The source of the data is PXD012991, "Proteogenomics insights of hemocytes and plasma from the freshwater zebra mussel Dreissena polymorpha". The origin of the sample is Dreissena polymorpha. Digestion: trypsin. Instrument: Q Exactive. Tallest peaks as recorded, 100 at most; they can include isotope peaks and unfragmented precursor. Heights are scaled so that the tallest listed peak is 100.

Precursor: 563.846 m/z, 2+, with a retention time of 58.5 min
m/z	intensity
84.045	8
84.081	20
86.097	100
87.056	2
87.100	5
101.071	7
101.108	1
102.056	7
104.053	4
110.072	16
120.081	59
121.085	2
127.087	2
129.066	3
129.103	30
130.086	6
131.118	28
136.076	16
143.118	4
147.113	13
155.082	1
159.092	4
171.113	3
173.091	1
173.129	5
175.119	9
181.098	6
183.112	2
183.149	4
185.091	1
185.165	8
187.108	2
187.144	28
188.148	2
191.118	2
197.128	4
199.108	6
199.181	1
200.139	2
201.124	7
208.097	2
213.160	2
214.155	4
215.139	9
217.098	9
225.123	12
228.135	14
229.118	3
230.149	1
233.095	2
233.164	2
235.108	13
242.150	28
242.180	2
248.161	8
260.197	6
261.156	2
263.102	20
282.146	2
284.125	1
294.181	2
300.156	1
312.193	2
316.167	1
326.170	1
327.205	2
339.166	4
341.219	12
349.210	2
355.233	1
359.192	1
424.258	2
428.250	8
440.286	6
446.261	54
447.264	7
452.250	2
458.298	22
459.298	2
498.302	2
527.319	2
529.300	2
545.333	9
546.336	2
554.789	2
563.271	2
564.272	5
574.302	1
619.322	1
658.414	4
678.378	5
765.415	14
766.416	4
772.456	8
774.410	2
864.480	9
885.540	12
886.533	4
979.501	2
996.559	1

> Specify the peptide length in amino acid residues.
Peptide length = 10 residues.

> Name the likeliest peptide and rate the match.
1. LQLNIVPTTK (almost certain)

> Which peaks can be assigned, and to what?
Q-NH3 immonium (84.045), K-NH3 immonium (84.081), L/I immonium (86.097), N immonium (87.056), L/I immonium isotope (87.100), Q immonium (101.071), K immonium (101.108), y1-H2O (129.103), y1-NH3 (130.086), y1 (147.113), a2 (214.155), b2-NH3 (225.123), y2-H2O (230.149), b2 (242.150), y2 (248.161), int(PTT-H2O) (282.146), int(PTT) (300.156), int(NIV) (327.205), int(LNI) (341.219), y3 (349.210), b3 (355.233), int(NIVP) (424.258), y4-H2O (428.250), int(LNIV) (440.286), y4 (446.261), y4 isotope (447.264), b4-NH3 (452.250), y9-H2O++ (498.302), y5-H2O (527.319), y5 (545.333), y5 isotope (546.336), y6 (658.414), y7 (772.456), y8 (885.540)
Likely interfering peptide: FDVSGYPTLK (2+, m/z 563.79): y2 (260.197), b2 (263.102), y4 (458.298), y6 (678.378), y7 (765.415), y8 (864.480)